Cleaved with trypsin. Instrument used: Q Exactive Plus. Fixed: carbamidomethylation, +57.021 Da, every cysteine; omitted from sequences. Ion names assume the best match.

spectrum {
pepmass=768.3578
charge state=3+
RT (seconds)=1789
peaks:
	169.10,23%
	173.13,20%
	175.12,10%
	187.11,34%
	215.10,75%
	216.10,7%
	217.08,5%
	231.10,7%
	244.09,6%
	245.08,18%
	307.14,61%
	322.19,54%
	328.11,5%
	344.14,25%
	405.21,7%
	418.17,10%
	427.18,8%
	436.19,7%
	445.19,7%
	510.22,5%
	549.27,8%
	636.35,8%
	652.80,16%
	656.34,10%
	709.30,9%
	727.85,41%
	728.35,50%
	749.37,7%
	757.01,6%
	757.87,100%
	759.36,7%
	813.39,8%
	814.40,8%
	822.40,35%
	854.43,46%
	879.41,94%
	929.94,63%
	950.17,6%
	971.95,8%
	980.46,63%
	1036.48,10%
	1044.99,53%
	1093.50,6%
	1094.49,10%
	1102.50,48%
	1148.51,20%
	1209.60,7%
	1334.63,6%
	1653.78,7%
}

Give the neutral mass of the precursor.
The m/z less the proton mass (1.00728), all multiplied by 3, is 2302.052 Da.

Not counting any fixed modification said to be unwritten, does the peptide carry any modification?
The answer is no.

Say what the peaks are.
307.14  y2
436.19  y3
549.27  y4
709.30  y5
822.40  y6
879.41  y7
1148.51  y10
652.80  y11^2+
757.87  y13^2+
929.94  y16^2+
980.46  y17^2+
1044.99  y18^2+
1102.50  y19^2+
215.10  b2
344.14  b3
445.19  b4
418.17  y3-H2O
749.37  y13-NH3^2+
813.39  y14-H2O^2+
971.95  y17-NH3^2+
1036.48  y18-NH3^2+
1093.50  y19-H2O^2+
427.18  b4-H2O
187.11  a2
216.10  internal TN
217.08  internal DE-CO
231.10  internal ET
244.09  internal NE
245.08  internal DE
636.35  internal PIRGPD

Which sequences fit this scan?
VDETTNEPIRGPDGLCIECK
Estimated confidence: 99%

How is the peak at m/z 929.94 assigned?
Identity of m/z 929.94: y16^2+ - the last 16 residues (TNEPIRGPDGLCIECK), charge 2+.

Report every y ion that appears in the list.
y2, y3, y4, y5, y6, y7, y10, y11, y13, y16, y17, y18 and y19.